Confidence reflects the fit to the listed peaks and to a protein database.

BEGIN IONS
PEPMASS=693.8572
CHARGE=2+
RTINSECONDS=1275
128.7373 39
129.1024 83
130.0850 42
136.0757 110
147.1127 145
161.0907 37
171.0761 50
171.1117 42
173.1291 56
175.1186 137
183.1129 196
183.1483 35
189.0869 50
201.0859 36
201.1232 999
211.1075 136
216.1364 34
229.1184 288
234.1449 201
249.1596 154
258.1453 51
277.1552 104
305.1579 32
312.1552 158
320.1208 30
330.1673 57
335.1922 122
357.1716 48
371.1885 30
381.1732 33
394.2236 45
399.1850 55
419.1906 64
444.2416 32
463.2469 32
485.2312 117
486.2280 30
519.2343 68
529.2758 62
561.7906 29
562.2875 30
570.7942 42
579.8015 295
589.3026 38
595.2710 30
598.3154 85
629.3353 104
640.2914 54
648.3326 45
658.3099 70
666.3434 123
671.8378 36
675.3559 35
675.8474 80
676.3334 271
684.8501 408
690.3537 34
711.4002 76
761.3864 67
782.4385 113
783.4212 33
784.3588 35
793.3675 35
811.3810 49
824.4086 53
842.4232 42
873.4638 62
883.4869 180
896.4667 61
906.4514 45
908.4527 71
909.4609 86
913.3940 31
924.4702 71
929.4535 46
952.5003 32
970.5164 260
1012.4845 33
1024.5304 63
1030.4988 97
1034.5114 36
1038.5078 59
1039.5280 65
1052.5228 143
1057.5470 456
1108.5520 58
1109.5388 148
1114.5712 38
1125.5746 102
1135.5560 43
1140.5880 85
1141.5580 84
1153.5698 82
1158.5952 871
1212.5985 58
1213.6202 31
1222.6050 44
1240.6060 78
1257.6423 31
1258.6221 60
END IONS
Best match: unknown

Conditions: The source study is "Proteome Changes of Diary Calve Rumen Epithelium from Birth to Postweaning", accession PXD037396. The sample was taken from Bos taurus. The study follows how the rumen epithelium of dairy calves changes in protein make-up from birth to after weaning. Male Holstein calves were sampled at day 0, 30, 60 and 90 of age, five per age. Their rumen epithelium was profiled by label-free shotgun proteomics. Experimental condition: strain: Holstein; material: rumen epithelium. Protease used: trypsin. Setup: Q Exactive HF, HCD.